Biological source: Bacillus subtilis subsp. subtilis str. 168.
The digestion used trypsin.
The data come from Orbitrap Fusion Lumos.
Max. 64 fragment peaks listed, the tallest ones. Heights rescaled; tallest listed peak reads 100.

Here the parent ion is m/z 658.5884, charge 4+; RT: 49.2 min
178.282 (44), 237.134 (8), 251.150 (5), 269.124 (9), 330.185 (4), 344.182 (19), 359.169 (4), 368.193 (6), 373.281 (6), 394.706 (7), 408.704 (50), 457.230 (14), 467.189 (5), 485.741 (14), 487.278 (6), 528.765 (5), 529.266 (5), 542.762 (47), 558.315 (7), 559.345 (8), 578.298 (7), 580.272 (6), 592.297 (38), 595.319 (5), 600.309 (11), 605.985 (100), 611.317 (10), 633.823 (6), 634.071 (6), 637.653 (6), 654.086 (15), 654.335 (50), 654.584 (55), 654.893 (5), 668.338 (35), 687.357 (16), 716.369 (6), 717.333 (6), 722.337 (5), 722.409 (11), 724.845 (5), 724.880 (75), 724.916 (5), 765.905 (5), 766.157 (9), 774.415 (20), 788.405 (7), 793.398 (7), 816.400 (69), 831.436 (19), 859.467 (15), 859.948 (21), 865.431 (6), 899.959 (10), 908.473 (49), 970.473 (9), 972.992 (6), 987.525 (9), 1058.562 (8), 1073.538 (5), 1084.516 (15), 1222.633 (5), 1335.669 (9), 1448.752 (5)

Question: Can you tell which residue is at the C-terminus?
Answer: The residue is lysine (K).

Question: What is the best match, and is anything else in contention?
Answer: VHIHAEEPGNVLNYAQHYGELIK
Probability correct: 99%
Alternative assignments: -

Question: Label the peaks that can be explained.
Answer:
373.281  y3+
559.345  y5+
722.409  y6+
859.467  y7+
987.525  y8+
1058.562  y9+
611.317  y10++
1335.669  y11+
668.338  y11++
1448.752  y12+
724.880  y12++
774.415  y13++
831.436  y14++
859.948  y15++
908.473  y16++
605.985  y16+++
972.992  y17++
633.823  y22++++
237.134  b2+
487.278  b4+
558.315  b5+
687.357  b6+
344.182  b6++
816.400  b7+
408.704  b7++
457.230  b8++
970.473  b9+
485.741  b9++
1084.516  b10+
542.762  b10++
592.297  b11++
716.369  y12-NH3++
765.905  y13-NH3++
899.959  y16-NH3++
788.405  a7+
654.086  prec-H2O++++
654.335  prec-NH3++++
251.150  internal-HI
269.124  internal-PGN
368.193  internal-PGNV
467.189  internal-HAEE
595.319  internal-PGNVLN
634.071  y22++++ 13C
654.584  prec-NH3++++ 13C